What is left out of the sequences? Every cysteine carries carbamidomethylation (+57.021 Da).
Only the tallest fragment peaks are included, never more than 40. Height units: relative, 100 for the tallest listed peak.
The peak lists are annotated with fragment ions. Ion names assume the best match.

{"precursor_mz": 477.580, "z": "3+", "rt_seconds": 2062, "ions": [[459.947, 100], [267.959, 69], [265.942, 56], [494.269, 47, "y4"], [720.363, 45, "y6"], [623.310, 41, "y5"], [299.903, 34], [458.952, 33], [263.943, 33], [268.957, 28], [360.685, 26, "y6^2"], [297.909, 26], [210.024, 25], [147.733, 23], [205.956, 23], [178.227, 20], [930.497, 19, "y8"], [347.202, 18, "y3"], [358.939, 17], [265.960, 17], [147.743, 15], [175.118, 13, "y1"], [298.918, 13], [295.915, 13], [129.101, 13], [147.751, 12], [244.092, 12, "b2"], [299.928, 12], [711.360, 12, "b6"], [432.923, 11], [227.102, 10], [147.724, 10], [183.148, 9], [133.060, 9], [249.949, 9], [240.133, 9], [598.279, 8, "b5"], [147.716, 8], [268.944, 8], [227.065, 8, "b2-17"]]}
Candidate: DQEKPLPEFTAR
Confidence: 99%
PTMs: none
Chemical formula: C63H99N17O21
Intensity explained: 27%
Bond coverage: 8 of 11
Measured neutral mass: 1429.718 Da
Termini: one end was not made by the enzyme
Order not shown by the fragments: D1-Q2, E3-K4, T10-A11

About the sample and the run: Sample from Magallana hongkongensis. Experimental condition: material: larval shell; time: larva. Proteins were proteolysed with trypsin. How were the spectra acquired? On Orbitrap Fusion Lumos, using HCD.